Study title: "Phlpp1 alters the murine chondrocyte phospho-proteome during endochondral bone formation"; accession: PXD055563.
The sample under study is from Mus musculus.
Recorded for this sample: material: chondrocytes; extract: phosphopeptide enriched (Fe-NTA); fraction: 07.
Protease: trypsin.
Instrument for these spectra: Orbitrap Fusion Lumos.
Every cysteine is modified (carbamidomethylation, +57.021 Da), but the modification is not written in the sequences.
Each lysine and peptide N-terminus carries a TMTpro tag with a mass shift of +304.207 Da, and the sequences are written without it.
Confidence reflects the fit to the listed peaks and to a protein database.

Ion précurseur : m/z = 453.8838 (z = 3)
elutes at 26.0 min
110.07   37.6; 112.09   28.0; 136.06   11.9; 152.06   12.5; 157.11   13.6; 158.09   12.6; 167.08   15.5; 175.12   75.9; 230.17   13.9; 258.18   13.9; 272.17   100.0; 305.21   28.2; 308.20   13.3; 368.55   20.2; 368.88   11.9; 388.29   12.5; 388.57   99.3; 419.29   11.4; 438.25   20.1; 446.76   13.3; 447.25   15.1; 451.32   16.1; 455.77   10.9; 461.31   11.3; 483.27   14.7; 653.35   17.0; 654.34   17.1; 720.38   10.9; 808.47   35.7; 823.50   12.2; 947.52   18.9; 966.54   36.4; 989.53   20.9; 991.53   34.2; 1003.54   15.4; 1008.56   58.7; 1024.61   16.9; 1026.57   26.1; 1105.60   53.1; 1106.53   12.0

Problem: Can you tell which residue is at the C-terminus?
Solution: R (arginine).

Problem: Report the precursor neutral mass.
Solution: Result 1358.630 Da; calc: (m/z − 1.00728) × 3.

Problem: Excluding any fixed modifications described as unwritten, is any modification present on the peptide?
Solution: Yes, record phosphorylation on S3 and phosphorylation on S5.

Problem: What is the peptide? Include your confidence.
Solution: RHS(ph)RS(ph)PR - high, 98%

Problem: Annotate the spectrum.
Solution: y2 (272.17); y1 (175.12); H immonium (110.07); whole tag (305.21); R-NH3 immonium (112.09); y1-H2O (157.11); y1-NH3 (158.09); b4-H3PO4 (823.50); b1 (461.31)

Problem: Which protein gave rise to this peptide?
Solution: Bcl-2-associated transcription factor 1 (Bclaf1, Q8K019), residues 100 to 106.

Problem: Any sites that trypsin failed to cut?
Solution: Total missed: 2 (after R1 and R4).